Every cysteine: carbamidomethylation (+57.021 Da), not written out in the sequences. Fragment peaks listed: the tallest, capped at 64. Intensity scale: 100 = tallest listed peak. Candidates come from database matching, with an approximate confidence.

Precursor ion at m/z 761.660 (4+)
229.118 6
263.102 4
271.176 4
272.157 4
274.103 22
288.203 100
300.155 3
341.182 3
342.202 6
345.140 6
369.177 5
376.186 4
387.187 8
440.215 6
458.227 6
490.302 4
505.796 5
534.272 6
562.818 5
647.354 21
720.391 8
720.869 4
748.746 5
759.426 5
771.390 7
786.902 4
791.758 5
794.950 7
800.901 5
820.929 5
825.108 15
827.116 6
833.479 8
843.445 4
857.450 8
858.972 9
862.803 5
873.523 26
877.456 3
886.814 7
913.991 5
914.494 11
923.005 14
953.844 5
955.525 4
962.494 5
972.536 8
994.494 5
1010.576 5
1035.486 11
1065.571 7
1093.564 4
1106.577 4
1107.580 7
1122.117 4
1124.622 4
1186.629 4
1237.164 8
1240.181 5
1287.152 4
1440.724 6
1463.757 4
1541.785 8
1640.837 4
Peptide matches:
- ALSDALTELGYK[+28.0313]IVTGGSDNHLILMDLR	90%
Elemental formula: C134H223N35O43S
Matched intensity: 66%
Cleavages seen: 19 of 27
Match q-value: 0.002
Protein: Serine hydroxymethyltransferase, cytosolic (Shmt1, P50431)
Protein's organism: Mus musculus
Neutral mass: 3042.611 Da
Interpreted peaks: {"y2": 288.203, "y7": 873.523, "int. SDA": 274.103, "y5": 647.354, "y22^3+": 825.108, "b9": 914.494, "y22^2+": 1237.164, "b4": 387.187, "y14": 1541.785, "y9-NH3": 1107.580, "y19^2+": 1065.571, "y14^2+": 771.390, "int. DL": 229.118, "b5": 458.227, "b5-H2O": 440.215, "y13": 1440.724, "y4": 534.272, "y15^2+": 820.929, "y26^3+": 953.844, "y9^2+": 562.818, "b4-H2O": 369.177, "y23^3+": 862.803, "y8": 1010.576, "y8^2+": 505.796, "y21^2+": 1186.629, "int. LGYK[+28.0313]": 490.302, "y9": 1124.622, "y17^2+": 955.525, "y2-NH3": 271.176, "b3": 272.157, "y15": 1640.837, "y20^2+": 1122.117, "y13^2+": 720.869, "int. DAL": 300.155, "y16^2+": 877.456}

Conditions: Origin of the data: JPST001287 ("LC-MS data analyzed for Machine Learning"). Organism of origin: Mus musculus. Sample details: strain: C57BL/6; material: liver; health: healthy adult male; extract: tryptic and Lys-C peptides; mix: light and heavy dimethyl-labelled liver digest 1:1. Digestion was done with trypsin. MS/MS acquired on Q Exactive.